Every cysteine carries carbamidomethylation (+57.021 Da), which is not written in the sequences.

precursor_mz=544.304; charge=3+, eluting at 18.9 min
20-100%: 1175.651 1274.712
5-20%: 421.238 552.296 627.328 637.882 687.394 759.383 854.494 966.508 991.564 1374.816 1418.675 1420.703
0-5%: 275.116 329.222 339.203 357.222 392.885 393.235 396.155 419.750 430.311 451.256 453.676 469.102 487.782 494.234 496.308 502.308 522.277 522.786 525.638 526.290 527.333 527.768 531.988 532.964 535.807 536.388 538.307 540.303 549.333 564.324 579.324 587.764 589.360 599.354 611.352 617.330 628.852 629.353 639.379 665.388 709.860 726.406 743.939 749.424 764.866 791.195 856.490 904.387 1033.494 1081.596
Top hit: GSLVVPSHKVTVHDR
Estimated confidence: fairly high
Not ruled out: nothing close
Modifications: none | Theoretical neutral mass: 1629.8951 Da | Cleavages seen: 7 of 14 | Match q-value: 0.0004 | Source protein: Ferredoxin C 2, chloroplastic (FDC2, Q9C7Y4) | Protein positions: 52-66 | Neutral mass: 1629.890 Da | Order not fixed by the main ion series: G1-S2, P6-S7, K9-V10, T11-R15
Fragment assignments: y5 627.328 | y7 854.494 | y8 991.564 | y10 1175.651 | y11 1274.712 | y12++ 687.394 | y13++ 743.939 | y10-H2O++ 579.324 | y11-H2O++ 628.852 | b4-H2O 339.203 | precursor-H2O+++ 538.307 | int. KVT 329.222 | y11-H2O++ isotope 629.353

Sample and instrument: The sample was obtained from Arabidopsis thaliana. Conditions of this sample: material: seedlings; time: 10 days; extract: anti-GFP immunoprecipitation. Proteins were proteolysed with trypsin. The fragmentation method was CID, and the measurements were made on timsTOF Pro.